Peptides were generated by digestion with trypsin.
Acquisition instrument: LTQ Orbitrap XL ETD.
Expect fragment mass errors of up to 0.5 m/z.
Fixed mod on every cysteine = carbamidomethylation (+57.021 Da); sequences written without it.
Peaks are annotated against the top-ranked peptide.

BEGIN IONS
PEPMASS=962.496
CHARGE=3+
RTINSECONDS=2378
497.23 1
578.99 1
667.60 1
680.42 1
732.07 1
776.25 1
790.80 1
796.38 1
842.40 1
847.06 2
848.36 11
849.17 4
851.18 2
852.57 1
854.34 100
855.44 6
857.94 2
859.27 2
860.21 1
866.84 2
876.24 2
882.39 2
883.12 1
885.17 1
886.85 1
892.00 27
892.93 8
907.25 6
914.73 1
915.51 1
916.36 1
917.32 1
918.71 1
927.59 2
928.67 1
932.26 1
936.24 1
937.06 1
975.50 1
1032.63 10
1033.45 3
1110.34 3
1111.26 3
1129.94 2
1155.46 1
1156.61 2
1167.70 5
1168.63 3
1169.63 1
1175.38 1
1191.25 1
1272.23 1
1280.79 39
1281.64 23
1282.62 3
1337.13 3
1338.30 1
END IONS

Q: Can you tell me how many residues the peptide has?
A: Number of residues: 27.

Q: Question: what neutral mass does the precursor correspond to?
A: Multiplying (m/z − 1.00728) by 3 gives a neutral mass of 2884.466 Da.

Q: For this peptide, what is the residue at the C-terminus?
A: Arginine [R].

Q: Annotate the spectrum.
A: 859.27 is y7+, 1032.63 is y19++, 1167.70 is y22++ +NGV, 1280.79 is y24++ +PE, 854.34 is y24+++, 1337.13 is y25++ +I, 892.00 is y25+++, 848.36 is y24-H2O+++, 860.21 is y7+ M+1

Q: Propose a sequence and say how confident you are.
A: VIIPENGVNADATEVHAPAKPTQTEQR (confidence 0.99)

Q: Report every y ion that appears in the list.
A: y7, y19, y22, y24 and y25.

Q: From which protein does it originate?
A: RNA-binding protein (TCDM_02118, V5BX42), residues 277 to 303.